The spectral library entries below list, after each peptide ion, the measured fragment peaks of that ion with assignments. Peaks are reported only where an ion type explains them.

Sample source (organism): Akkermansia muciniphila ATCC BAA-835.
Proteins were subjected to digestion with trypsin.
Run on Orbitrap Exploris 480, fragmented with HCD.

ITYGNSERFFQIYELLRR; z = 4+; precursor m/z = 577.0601
102.054 13 immonium E
112.086 14 immonium R-17
120.080 24 immonium F
136.076 131 immonium Y
175.119 79 y_1
187.144 155 a_2
197.128 19 b_2-18
215.139 86 b_2
237.123 85 int TY-28
265.117 18 int TY
279.196 25 y_4(2+)
425.247 24 y_6(2+)
481.791 11 y_7(2+)
540.357 11 y_4-17
557.393 12 y_4
624.332 35 y_14(3+)
643.343 232 y_15(3+)
669.400 20 y_5-17
692.885 17 y_10(2+)
697.698 999 y_16(3+)
731.380 770 y_17(3+)
832.472 34 y_6-17
849.489 34 y_6
870.466 22 y_13-17(2+)
927.491 22 y_14-17(2+)
955.995 83 y_15-17(2+)
964.508 39 y_15(2+)
1037.526 10 y_16-17(2+)
Confidence: confident, 99%

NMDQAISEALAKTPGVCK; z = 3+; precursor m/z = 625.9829
102.055 258 immonium E
104.053 319 immonium M
129.102 999 y_1-18
130.086 147 y_1-17
147.112 303 y_1
218.095 500 a_2
229.065 119 b_2-17
246.090 222 b_2
250.122 171 y_2
361.117 136 b_3
503.265 466 y_5
602.325 456 y_12(2+)
604.314 293 y_6
658.865 317 y_13(2+)
694.387 324 y_14(2+)
732.405 179 y_7
749.410 128 y_15-18(2+)
749.901 159 y_15-17(2+)
758.415 203 y_15(2+)
803.440 330 y_8
815.929 505 y_16(2+)
916.535 178 y_9
987.564 230 y_10
1203.641 447 y_12
Confidence: confident, 99%

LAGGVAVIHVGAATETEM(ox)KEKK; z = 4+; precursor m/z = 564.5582
102.055 91 immonium E
110.071 504 immonium H
129.102 999 y_1-18
130.087 125 y_1-17
147.113 280 y_1
157.134 921 a_2
185.128 633 b_2
186.088 109 int AGG
214.119 343 int GGV
242.151 76 b_3
275.207 243 y_2
285.155 391 int AGGV
350.220 86 int VIH
455.245 169 y_7(2+)
525.600 120 y_14(3+)
596.320 73 y_16(3+)
619.996 314 y_17(3+)
653.017 129 y_18(3+)
669.837 224 y_12(2+)
672.029 143 y_19(3+)
679.378 80 y_5
691.033 736 y_20(3+)
714.713 281 y_21(3+)
719.365 223 y_13(2+)
755.897 126 y_14-64(2+)
787.898 695 y_14(2+)
812.441 112 y_15-64(2+)
844.440 572 y_15(2+)
893.975 351 y_16(2+)
897.490 118 y_17-64(2+)
909.471 126 y_7
929.492 573 y_17(2+)
1274.661 74 y_12-64
1338.662 142 y_12
1437.746 81 y_13
Confidence: confident, 99%